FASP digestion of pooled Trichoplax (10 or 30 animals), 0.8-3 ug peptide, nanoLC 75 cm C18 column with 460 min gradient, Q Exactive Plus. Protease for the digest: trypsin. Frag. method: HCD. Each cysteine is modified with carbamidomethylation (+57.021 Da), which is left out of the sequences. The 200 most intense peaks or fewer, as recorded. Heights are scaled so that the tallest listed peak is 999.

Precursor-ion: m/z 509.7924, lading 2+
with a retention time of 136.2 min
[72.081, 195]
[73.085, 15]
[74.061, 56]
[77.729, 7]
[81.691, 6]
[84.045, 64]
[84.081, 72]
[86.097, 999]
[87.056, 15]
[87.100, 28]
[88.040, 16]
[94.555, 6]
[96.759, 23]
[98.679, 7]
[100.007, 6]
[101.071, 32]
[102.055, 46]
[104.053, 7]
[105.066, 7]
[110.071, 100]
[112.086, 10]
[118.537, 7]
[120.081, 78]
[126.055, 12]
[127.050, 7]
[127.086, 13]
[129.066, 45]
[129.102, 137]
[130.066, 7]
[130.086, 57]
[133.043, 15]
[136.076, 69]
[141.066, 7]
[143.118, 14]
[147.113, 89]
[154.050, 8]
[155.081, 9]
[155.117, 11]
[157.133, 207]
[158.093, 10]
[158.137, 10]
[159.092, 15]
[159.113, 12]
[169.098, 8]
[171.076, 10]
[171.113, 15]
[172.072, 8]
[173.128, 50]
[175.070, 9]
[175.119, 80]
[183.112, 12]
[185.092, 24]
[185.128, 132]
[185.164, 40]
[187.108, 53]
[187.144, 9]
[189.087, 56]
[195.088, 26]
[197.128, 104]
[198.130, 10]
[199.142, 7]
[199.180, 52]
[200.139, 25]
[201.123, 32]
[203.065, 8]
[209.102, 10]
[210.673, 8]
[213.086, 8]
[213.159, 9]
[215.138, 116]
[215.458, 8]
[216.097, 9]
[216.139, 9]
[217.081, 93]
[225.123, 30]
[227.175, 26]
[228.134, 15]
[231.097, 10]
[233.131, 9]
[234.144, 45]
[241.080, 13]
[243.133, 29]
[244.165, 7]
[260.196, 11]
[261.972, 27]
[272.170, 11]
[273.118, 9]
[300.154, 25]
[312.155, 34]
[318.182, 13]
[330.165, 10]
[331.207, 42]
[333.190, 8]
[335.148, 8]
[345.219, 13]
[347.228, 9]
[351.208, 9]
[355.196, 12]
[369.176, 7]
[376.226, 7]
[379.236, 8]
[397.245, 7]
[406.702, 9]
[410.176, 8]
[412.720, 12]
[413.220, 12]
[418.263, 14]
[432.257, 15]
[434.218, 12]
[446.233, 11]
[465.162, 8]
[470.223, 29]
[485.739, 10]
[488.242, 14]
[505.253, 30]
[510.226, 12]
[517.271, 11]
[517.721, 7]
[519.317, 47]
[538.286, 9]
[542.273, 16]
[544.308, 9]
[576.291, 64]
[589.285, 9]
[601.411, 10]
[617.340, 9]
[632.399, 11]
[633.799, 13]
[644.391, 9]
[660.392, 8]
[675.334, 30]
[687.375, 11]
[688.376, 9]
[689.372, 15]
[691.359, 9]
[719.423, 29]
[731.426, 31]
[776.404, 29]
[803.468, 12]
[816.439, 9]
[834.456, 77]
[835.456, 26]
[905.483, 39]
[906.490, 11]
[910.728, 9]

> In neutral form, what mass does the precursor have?
1017.570 Da, calculated as (m/z − 1.00728) × 2.

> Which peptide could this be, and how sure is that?
#1 LADSLTALSK - very high, 99%

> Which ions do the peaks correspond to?
Imm-T (74.061) | Imm-K-NH3 (84.081) | Imm-L/I (86.097) | Imm-L/I M+1 (87.100) | Imm-D (88.040) | y1-H2O (129.102) | y1-NH3 (130.086) | y1 (147.113) | a2 (157.133) | a2 M+1 (158.137) | internal SL-CO (173.128) | internal DS-CO (175.070) | internal SL-H2O (183.112) | b2 (185.128) | internal LT-CO (187.144) | internal LT-H2O (197.128) | internal LT-H2O M+1 (198.130) | internal SL (201.123) | internal DS (203.065) | internal LT (215.138) | y2 (234.144) | b3 (300.154) | y3 (347.228) | y7-H2O 2+ (351.208) | b4-H2O (369.176) | y4 (418.263) | y5 (519.317) | y6 (632.399) | y7 (719.423) | y8-H2O (816.439) | y8 (834.456) | y8 M+1 (835.456) | y9 (905.483) | y9 M+1 (906.490)

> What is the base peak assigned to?
What appears at m/z 86.097 is Imm-L/I, namely the immonium ion of leucine or isoleucine.